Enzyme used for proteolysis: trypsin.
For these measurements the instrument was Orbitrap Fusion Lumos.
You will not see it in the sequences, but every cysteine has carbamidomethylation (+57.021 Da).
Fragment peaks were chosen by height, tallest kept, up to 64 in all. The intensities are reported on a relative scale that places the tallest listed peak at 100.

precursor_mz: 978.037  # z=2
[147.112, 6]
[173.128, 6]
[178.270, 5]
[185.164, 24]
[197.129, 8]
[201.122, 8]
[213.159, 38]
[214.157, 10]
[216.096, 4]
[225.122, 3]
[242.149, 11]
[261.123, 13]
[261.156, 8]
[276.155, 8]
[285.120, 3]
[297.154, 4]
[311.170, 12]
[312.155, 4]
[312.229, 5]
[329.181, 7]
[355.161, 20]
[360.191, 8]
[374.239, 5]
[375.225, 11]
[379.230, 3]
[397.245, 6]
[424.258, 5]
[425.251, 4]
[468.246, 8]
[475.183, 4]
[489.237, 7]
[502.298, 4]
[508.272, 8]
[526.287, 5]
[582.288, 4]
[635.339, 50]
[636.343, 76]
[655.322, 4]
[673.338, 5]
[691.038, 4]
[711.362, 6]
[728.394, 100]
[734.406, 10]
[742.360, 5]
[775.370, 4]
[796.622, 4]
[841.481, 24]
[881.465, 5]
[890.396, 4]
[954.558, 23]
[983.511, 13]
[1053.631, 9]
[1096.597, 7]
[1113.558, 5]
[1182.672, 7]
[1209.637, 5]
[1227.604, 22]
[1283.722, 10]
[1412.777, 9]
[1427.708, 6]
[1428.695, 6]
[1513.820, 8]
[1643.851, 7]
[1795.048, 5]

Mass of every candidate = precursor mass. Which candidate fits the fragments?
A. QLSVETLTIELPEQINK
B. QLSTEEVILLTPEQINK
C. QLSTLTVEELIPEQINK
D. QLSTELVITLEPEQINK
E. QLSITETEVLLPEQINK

QLSITETEVLLPEQINK, listed as E. Count of matched b and y ions: 8 for A, 7 for B, 10 for C, 8 for D and 14 for E.

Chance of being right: 99%
Peak assignments: 147.112 is y1 +K; 261.156 is y2 +N; 374.239 is y3 +I; 502.298 is y4 +Q; 728.394 is y6 +PE; 841.481 is y7 +L; 954.558 is y8 +L; 1053.631 is y9 +V; 1182.672 is y10 +E; 1283.722 is y11 +T; 1412.777 is y12 +E; 1513.820 is y13 +T; 242.149 is b2 +QL; 329.181 is b3 +S; 711.362 is y6-NH3; 225.122 is b2-NH3; 311.170 is b3-H2O; 312.155 is b3-NH3; 424.258 is b4-H2O; 526.287 is b5-NH3; 655.322 is b6-NH3; 983.511 is b9-H2O; 1096.597 is b10-H2O; 214.157 is a2; 173.128 is internal LS-CO; 201.122 is internal LS; 355.161 is internal PEQ; 468.246 is internal LPEQ; 582.288 is internal PEQIN
Likely also present: VIVTNSIDETFVPYVEK (2+, m/z 977.02): 213.159 is b2; 276.155 is y2; 312.229 is b3; 375.225 is y3; 635.339 is y5; 734.406 is y6